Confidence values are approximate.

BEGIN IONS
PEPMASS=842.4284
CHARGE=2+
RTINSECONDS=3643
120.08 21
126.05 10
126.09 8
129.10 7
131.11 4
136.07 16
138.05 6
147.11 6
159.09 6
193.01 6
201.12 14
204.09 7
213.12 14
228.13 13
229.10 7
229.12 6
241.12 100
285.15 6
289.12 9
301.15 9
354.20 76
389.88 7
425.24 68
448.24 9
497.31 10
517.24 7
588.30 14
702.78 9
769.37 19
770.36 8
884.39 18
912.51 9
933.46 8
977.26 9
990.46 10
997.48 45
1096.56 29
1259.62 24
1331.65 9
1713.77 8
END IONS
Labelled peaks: 147.11 y1+; 448.24 y4+; 769.37 y7+; 884.39 y8+; 997.48 y9+; 1096.56 y10+; 1259.62 y11+; 126.09 b1+; 241.12 b2+; 354.20 b3+; 425.24 b4+; 588.30 b5+; 129.10 y1-H2O+; 213.12 a2+; 201.12 internal-DI-CO; 229.12 internal-DI; 120.08 immonium F; 136.07 immonium Y
Sequence: [Delta:H(2)C(2)]-VDIAYVIDSSFDSVK, 90%
Modified residues: an acetaldehyde adduct on the N-terminus
Error: +1.1 ppm
Cleavages seen: 10 of 14
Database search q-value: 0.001
Protein: Apolipophorins (apolpp, Q9V496)
Position in protein: 1814-1828
Species: Drosophila melanogaster
Observed mass: 1682.842 Da

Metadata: The origin of the sample is Drosophila melanogaster. Sample conditions: material: larval hemolymph; genotype: fat body Mgat2-V5-TurboID (Golgi-targeted); treatment: wing disc ablation. The enzyme used for digestion was trypsin. Tandem mass spectra were obtained on Q Exactive by means of HCD fragmentation.